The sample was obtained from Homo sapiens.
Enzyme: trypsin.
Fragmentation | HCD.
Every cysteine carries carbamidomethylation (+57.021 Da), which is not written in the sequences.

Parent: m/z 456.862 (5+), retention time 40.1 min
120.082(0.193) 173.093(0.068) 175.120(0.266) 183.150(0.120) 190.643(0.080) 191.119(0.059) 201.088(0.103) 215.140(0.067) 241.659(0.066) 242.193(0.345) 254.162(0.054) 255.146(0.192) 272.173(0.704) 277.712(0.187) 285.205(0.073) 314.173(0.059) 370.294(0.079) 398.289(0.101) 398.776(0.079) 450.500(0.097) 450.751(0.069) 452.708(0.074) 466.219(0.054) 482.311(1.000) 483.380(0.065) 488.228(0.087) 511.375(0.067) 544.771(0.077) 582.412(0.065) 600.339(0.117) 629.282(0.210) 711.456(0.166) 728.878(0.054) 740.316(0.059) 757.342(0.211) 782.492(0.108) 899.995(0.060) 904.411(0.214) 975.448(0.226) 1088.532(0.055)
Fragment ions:
175.12  y1 +R
272.17  y2 +P
482.31  y4 +PI
241.66  y4(2+)
728.88  y12(2+)
285.21  b2 +RK
398.29  b3 +L
511.38  b4 +I
582.41  b5 +A
711.46  b6 +E
900.00  b15(2+)
254.16  y2-18
255.15  y2-17
190.64  b3-18(2+)
370.29  a3
483.38  a4
173.09  internal AE-28
201.09  internal AE
314.17  internal IAE
466.22  internal RHGD
120.08  imm F
Interpretation: RKLIAEIAFQYRHGDPIPR
How sure: 99%
Could also be: none in contention
Modifications: none | Elemental formula: C104H166N32O26 | Matched intensity: 59% | Backbone bonds with an ion: 9 of 18 | Protein: Tyrosine 3-monooxygenase (TH, P07101) | Neutral mass: 2279.274 Da | Order not shown by the fragments: R1-K2, A8-D15, P16-I17